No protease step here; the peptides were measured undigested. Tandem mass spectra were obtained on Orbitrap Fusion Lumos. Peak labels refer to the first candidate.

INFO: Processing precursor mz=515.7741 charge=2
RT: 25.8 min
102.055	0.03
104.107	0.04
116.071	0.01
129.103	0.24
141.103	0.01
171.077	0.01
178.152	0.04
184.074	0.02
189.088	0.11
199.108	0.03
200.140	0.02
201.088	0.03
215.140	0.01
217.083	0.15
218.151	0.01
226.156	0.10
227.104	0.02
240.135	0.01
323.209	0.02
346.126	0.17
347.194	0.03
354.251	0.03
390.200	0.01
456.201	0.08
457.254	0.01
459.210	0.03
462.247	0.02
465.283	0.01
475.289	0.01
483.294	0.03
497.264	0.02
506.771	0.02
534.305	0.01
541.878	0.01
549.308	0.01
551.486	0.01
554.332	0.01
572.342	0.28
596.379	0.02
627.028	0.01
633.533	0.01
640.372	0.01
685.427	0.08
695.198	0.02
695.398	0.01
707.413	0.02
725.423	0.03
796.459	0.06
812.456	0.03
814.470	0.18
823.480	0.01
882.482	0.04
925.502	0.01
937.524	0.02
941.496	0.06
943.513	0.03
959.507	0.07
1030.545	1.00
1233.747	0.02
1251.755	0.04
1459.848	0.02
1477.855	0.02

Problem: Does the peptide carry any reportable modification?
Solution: No modification to report.

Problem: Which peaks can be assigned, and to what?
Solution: 347.19 = y3+ | 475.29 = y4+ | 572.34 = y5+ | 685.43 = y6+ | 814.47 = y7+ | 943.51 = y8+ | 217.08 = b2+ | 346.13 = b3+ | 459.21 = b4+ | 812.46 = b7+ | 941.50 = b8+ | 201.09 = y2-H2O+ | 554.33 = y5-H2O+ | 796.46 = y7-H2O+ | 925.50 = y8-H2O+ | 462.25 = b8-H2O++ | 189.09 = a2+ | 506.77 = precursor-H2O++ | 1030.55 = precursor+ | 354.25 = int(PKK) | 483.29 = int(PKKE) | 102.06 = E immonium

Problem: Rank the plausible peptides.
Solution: {"SEELPKKEA": "fairly confident, 90%", "SEELPKEAK": "doubtful, 5%"}

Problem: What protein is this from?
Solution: DNA-directed RNA polymerase III subunit RPC8 (POLR3H, Q9Y535), residues 174 to 182.

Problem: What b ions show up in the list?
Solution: b2, b3, b4, b7 and b8.

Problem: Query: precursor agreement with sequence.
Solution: We calculate m/z 515.7744, so the error is -0.6 ppm.

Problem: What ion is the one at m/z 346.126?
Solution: The peak at m/z 346.126 is the ion b3+, which here means the first 3 residues (SEE), charge 1+.